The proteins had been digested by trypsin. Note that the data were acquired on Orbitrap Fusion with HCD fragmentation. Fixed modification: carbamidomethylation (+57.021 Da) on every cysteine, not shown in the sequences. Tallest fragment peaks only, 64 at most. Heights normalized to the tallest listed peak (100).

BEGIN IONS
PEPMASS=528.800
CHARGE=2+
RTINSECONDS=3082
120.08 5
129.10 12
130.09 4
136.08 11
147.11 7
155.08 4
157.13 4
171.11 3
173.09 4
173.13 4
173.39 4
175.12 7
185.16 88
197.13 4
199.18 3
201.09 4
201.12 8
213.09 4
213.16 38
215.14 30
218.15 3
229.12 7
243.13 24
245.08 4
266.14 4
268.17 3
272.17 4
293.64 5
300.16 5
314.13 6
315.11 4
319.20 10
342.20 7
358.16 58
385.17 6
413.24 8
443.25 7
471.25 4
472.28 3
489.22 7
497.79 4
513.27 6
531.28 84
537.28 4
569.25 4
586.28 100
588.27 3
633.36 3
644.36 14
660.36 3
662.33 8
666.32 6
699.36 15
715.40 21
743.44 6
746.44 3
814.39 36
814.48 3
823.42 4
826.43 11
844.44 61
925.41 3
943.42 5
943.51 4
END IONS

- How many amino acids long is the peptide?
  10 residues in total.

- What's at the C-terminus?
  Residue: lysine (K).

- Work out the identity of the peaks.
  {"129.10": "y1-H2O", "130.09": "y1-NH3", "147.11": "y1", "155.08": "internal TA-H2O", "173.09": "internal TA", "185.16": "a2", "201.09": "internal EA", "201.12": "y2-NH3", "213.09": "internal PD", "213.16": "b2", "218.15": "y2", "229.12": "internal VE", "266.14": "y5 2+", "300.16": "internal VEA", "314.13": "internal PDT", "319.20": "y3", "342.20": "b3", "385.17": "internal PDTA", "413.24": "b4", "513.27": "y5-H2O", "531.28": "y5", "644.36": "y6", "715.40": "y7", "826.43": "y8-H2O", "844.44": "y8", "943.51": "y9"}

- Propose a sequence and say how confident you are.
  LVEAIPDTAK [0.99]

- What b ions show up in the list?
  b2, b3 and b4.